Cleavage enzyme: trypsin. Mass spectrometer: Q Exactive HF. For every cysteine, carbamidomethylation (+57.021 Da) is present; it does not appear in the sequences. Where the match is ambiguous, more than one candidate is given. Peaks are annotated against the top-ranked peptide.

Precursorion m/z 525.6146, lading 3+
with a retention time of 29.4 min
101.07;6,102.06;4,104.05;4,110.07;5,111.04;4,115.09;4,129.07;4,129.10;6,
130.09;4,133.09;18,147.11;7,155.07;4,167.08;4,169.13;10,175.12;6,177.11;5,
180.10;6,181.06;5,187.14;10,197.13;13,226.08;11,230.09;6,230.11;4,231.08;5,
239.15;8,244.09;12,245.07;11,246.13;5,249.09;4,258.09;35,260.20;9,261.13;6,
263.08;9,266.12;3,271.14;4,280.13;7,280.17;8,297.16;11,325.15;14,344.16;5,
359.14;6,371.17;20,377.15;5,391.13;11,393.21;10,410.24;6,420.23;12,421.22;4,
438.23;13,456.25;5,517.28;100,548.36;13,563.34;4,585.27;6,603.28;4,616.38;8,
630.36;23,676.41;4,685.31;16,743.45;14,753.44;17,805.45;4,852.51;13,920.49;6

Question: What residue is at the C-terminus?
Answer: K (lysine).

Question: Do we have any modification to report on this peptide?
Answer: Yes, as follows: oxidation on M5.

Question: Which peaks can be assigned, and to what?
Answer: 147.11 [y1 +K] | 260.20 [y2 +I] | 420.23 [y3 +C] | 517.28 [y4 +P] | 630.36 [y5 +L] | 743.45 [y6 +I] | 244.09 [b2 +EN] | 456.25 [b4 +VI] | 603.28 [b5 +M[Oxidation]] | 129.10 [y1-H2O] | 130.09 [y1-NH3] | 226.08 [b2-H2O] | 325.15 [b3-H2O] | 438.23 [b4-H2O] | 585.27 [b5-H2O] | 102.06 [a1] | 359.14 [internal M[Oxidation]TQ-H2O] | 371.17 [internal LPC] | 377.15 [internal M[Oxidation]TQ] | 104.05 [immonium M]

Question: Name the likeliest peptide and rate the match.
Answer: ENVIM[Oxidation]TQILPCIK
Probability correct: 0.99
Other contenders: none close

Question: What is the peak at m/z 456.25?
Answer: m/z 456.25 is b4: the first 4 residues (ENVI), charge 1+.

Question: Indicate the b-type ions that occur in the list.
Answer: b2, b4 and b5.

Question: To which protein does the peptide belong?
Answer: Serine/threonine-protein phosphatase 2A 65 kDa regulatory subunit A alpha isoform (Ppp2r1a, Q76MZ3), residues 319 to 331.